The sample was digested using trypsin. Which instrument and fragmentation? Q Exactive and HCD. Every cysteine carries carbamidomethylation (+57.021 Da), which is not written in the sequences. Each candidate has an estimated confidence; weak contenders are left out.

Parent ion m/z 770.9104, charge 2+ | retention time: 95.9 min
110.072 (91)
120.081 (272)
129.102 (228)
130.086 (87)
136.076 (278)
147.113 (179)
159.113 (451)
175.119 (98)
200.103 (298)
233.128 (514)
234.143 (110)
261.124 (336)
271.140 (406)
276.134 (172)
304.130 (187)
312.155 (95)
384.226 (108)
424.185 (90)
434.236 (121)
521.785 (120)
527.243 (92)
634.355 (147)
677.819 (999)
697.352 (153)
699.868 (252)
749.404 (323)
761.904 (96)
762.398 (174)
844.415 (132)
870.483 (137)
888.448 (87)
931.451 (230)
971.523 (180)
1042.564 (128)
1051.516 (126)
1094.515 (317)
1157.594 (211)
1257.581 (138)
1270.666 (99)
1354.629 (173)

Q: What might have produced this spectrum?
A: (carb)-VGALDATVHTVTASR
Estimated confidence: 0.85

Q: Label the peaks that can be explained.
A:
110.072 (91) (H immonium)
120.081 (272) (unknown)
129.102 (228) (unknown)
130.086 (87) (unknown)
136.076 (278) (unknown)
147.113 (179) (unknown)
159.113 (451) (unknown)
175.119 (98) (y1)
200.103 (298) (b2)
233.128 (514) (unknown)
234.143 (110) (unknown)
261.124 (336) (unknown)
271.140 (406) (b3)
276.134 (172) (unknown)
304.130 (187) (unknown)
312.155 (95) (unknown)
384.226 (108) (b4)
424.185 (90) (unknown)
434.236 (121) (y4)
521.785 (120) (y10^2)
527.243 (92) (unknown)
634.355 (147) (y6)
677.819 (999) (unknown)
697.352 (153) (unknown)
699.868 (252) (y14^2)
749.404 (323) (unknown)
761.904 (96) (precursor-H2O^2)
762.398 (174) (precursor-NH3^2)
844.415 (132) (unknown)
870.483 (137) (y8)
888.448 (87) (unknown)
931.451 (230) (unknown)
971.523 (180) (y9)
1042.564 (128) (y10)
1051.516 (126) (unknown)
1094.515 (317) (unknown)
1157.594 (211) (y11)
1257.581 (138) (unknown)
1270.666 (99) (y12)
1354.629 (173) (unknown)

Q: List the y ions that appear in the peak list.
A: y1, y4, y6, y8, y9, y10, y11, y12 and y14.

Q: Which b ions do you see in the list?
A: b2, b3 and b4.